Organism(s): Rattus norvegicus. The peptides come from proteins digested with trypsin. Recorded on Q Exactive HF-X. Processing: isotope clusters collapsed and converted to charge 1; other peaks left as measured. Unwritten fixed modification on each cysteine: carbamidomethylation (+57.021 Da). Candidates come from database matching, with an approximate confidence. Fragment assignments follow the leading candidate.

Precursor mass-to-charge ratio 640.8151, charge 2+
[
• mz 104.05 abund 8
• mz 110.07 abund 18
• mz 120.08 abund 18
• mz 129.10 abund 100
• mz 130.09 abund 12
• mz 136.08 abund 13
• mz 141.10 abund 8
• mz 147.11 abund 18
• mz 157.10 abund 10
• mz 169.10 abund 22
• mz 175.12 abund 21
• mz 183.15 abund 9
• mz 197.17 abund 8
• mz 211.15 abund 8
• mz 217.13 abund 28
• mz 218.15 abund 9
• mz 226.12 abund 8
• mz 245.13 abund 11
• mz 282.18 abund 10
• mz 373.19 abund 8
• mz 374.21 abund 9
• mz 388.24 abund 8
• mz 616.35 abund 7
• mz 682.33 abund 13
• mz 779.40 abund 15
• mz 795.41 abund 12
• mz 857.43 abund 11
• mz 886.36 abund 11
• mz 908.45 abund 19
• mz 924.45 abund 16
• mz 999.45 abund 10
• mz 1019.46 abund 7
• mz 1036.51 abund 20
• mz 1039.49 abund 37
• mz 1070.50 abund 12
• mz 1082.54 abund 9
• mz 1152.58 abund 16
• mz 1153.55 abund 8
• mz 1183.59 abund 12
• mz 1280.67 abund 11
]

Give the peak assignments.
a2 217.13
y1 175.12
y8 1036.51
y7 908.45
Imm-F 120.08
y6 779.40
Imm-Y 136.08
y9 1183.59
b2 245.13
y3 374.21
b3 373.19
y5 616.35

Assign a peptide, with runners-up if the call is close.
PFQEYLEAQR
Est. probability: 0.90

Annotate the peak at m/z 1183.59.
Ion: y9. m/z: 1183.59. Corresponds to the last 9 residues (FQEYLEAQR), charge 1+.